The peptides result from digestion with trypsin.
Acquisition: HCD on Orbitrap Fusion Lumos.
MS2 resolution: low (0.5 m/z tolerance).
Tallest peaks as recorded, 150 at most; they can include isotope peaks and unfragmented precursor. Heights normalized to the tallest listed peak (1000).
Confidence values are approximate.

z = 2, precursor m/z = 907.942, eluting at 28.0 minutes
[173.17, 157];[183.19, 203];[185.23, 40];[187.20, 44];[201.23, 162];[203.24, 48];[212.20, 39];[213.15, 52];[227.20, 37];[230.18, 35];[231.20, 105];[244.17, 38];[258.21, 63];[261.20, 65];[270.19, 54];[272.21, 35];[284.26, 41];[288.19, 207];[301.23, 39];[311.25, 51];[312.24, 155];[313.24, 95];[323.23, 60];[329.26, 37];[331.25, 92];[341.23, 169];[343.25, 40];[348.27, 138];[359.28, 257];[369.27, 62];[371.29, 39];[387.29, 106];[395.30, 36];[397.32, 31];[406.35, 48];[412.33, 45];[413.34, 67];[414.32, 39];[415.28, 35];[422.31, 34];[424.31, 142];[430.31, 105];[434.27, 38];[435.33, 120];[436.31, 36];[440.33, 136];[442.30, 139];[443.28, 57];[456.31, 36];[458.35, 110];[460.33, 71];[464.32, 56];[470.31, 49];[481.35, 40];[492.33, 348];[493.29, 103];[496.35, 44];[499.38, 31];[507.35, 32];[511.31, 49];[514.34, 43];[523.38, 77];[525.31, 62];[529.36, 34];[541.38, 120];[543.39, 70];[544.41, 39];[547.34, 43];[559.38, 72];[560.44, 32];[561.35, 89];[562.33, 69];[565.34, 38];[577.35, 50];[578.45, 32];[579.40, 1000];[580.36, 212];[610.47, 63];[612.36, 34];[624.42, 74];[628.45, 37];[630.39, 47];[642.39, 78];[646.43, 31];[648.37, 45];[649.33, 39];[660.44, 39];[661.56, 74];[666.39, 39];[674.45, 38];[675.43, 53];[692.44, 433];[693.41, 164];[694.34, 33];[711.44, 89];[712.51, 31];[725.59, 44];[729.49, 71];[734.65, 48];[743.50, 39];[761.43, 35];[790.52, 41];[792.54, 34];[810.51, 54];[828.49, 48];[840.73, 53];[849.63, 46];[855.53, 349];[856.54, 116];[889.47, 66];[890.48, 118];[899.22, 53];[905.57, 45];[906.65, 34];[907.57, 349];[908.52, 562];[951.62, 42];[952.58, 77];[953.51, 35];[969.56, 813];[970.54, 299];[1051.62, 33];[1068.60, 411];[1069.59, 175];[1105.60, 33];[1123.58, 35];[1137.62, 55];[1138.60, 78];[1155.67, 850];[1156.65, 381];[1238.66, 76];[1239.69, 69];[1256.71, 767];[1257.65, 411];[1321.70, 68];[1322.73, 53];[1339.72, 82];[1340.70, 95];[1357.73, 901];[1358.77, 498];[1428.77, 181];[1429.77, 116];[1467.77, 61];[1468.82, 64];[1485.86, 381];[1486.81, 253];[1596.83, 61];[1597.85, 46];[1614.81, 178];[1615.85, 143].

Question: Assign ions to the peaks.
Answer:
261.20	y2 +NK
348.27	y3 +S
435.33	y4 +S
492.33	y5 +G
579.40	y6 +S
692.44	y7 +I
855.53	y8 +Y
969.56	y9 +N
1068.60	y10 +V
1155.67	y11 +S
1256.71	y12 +T
1357.73	y13 +T
1428.77	y14 +A
1485.86	y15 +G
1614.81	y16 +E
201.23	b2 +VT
387.29	b4 +EG
458.35	b5 +A
559.38	b6 +T
660.44	b7 +T
1123.58	b11
244.17	y2-NH3
331.25	y3-NH3
561.35	y6-H2O
674.45	y7-H2O
675.43	y7-NH3
951.62	y9-H2O
1051.62	y10-NH3
1137.62	y11-H2O
1138.60	y11-NH3
1238.66	y12-H2O
1339.72	y13-H2O
1340.70	y13-NH3
1468.82	y15-NH3
1596.83	y16-H2O
183.19	b2-H2O
312.24	b3-H2O
369.27	b4-H2O
440.33	b5-H2O
541.38	b6-H2O
642.39	b7-H2O
729.49	b8-H2O
828.49	b9-H2O
1105.60	b11-H2O
173.17	a2
359.28	a4
430.31	a5
436.31	y4 13C
493.29	y5 13C
560.44	b6 13C
580.36	y6 13C
693.41	y7 13C
856.54	y8 13C
970.54	y9 13C
1069.59	y10 13C
1156.65	y11 13C
1257.65	y12 13C
1358.77	y13 13C
1429.77	y14 13C
1486.81	y15 13C
1615.85	y16 13C

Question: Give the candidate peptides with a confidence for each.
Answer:
#1 VTEGATTSVNYISGSSNK 99%

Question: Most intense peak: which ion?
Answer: It is y6 at m/z 579.40: the last 6 residues (SGSSNK), charge 1+.

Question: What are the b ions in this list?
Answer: b2, b4, b5, b6, b7 and b11.

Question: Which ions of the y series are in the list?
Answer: y2, y3, y4, y5, y6, y7, y8, y9, y10, y11, y12, y13, y14, y15 and y16.